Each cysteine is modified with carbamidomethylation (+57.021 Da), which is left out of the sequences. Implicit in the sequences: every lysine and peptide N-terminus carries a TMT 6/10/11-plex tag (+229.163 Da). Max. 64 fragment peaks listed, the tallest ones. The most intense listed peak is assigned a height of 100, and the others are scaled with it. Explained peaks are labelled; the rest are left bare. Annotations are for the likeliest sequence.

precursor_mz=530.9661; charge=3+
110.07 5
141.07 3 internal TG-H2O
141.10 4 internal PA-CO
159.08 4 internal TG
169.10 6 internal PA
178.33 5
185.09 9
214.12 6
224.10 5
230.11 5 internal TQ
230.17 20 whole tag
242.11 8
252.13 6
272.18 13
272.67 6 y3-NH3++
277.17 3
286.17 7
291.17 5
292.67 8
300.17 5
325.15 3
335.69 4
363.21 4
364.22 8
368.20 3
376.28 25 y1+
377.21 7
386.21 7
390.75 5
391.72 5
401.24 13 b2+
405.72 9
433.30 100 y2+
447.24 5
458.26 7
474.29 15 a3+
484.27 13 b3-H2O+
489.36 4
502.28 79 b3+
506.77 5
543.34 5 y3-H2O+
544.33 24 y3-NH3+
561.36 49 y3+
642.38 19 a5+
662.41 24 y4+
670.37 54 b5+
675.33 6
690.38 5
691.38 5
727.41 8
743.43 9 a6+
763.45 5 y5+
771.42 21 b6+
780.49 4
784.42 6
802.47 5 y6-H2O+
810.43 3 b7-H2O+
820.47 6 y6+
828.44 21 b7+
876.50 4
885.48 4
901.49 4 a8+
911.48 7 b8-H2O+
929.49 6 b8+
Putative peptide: GNTPATGTTQGK (prob. 0.99)
Modified residues: only the fixed ones; Molecular formula: C61[13C]8H117N17[15N]2O23; Share of listed intensity explained: 73%; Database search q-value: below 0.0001; Protein: Ribosome-binding protein 1 (RRBP1, Q9P2E9); Protein positions: 189-200; Species: Homo sapiens

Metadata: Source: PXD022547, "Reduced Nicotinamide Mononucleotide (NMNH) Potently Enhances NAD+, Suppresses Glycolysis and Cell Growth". The sample was prepared from Homo sapiens. Sample details: material: cultured cells. Protein digestion was performed with trypsin. MS instrument: Orbitrap Fusion Lumos | fragmentation: HCD.